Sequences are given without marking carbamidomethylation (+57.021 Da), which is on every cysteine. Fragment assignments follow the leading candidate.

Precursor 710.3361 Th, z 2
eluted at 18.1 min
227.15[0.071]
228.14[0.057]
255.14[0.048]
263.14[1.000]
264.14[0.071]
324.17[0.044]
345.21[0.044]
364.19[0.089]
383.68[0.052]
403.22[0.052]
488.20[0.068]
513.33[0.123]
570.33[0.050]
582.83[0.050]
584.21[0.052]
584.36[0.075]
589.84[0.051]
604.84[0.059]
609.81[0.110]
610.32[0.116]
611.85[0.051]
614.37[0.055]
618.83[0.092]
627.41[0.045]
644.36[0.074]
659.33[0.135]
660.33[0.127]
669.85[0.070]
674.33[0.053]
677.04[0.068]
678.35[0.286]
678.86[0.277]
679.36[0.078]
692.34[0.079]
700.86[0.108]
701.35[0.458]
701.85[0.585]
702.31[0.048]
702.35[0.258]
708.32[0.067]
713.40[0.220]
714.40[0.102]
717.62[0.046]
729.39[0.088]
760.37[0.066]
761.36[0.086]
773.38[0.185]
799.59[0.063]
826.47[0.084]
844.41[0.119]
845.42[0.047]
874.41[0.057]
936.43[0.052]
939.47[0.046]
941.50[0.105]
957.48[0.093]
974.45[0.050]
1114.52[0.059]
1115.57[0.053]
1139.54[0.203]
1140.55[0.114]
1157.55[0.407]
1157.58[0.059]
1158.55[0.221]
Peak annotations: 263.14 [y2], 364.19 [y3], 513.33 [b5], 584.36 [b6], 610.32 [y11^2], 701.35 [p-H2O^2], 713.40 [b7], 714.40 [b7 iso1], 826.47 [b8], 941.50 [b9], 1139.54 [b11-H2O], 1157.55 [b11]
Top candidate: AEIAKAELDDTPM(ox)
Confidence in the match: 0.99
Modifications: oxidation on M13
Explained intensity: 38%
Observed mass: 1418.658 Da
Peptide ends: one end was not made by the enzyme
Residues the ladder does not order: A1-E2, I3-K5, P12-M13

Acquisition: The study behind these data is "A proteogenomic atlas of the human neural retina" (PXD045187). This sample is of Homo sapiens origin. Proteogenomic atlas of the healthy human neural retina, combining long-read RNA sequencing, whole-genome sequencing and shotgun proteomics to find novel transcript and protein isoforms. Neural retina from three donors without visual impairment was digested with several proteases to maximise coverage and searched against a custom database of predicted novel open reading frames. Experimental condition: material: neural retina; clinical group: healthy (no visual impairment). Protease: chymotrypsin. Instrument of acquisition: timsTOF Pro 2. Fragment masses are of low resolution, good to about 0.5 m/z.